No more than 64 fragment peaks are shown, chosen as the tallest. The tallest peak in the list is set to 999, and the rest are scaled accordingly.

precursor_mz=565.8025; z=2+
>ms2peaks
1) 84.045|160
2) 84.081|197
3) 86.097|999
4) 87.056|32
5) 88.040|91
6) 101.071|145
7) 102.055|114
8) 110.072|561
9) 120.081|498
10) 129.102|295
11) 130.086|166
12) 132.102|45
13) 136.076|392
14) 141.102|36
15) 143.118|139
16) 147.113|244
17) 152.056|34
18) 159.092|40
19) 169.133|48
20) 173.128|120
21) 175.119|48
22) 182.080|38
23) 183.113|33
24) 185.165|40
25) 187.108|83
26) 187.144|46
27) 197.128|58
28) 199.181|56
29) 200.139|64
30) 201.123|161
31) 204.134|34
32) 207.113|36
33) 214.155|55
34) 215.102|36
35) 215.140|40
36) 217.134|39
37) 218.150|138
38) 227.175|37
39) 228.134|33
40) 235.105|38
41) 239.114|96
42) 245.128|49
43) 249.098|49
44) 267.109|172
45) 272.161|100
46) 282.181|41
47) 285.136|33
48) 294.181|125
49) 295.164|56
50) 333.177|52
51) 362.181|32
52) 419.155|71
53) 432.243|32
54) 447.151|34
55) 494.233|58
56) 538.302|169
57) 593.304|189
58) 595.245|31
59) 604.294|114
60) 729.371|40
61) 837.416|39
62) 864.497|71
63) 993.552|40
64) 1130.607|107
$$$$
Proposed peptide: HELVRYDAK
Chance of being right: 0.99
Other contenders: n/a
Calculated mass: 1129.5880 Da
Precursor mass error: +2.2 ppm
Share of listed intensity explained: 56%
Backbone bonds with an ion: 4 of 8
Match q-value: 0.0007
Source protein: NAD glycohydrolase translocation F5/8 type C domain-containing protein (Q3TZU4)
Identified fragments:
86.097 → imm. L/I
110.072 → imm. H
136.076 → imm. Y
129.102 → y1-H2O+
147.113 → y1+
84.081 → imm. K-NH3
267.109 → b2+
130.086 → y1-NH3+
201.123 → y2-NH3+
84.045 → imm. E-H2O
218.150 → y2+
102.055 → imm. E
239.114 → a2+
88.040 → imm. D
864.497 → y7+
200.139 → y2-H2O+
333.177 → y3+
249.098 → b2-H2O+
362.181 → b3-H2O+

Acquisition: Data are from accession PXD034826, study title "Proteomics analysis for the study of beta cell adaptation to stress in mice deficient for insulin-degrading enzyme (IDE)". Derived from Mus musculus. Sample conditions: strain: NOD; material: pancreatic islets. For digestion, trypsin was used. Acquisition instrument: timsTOF. Fragment m/z values are singly charged equivalents where a charge could be assigned, and as recorded otherwise.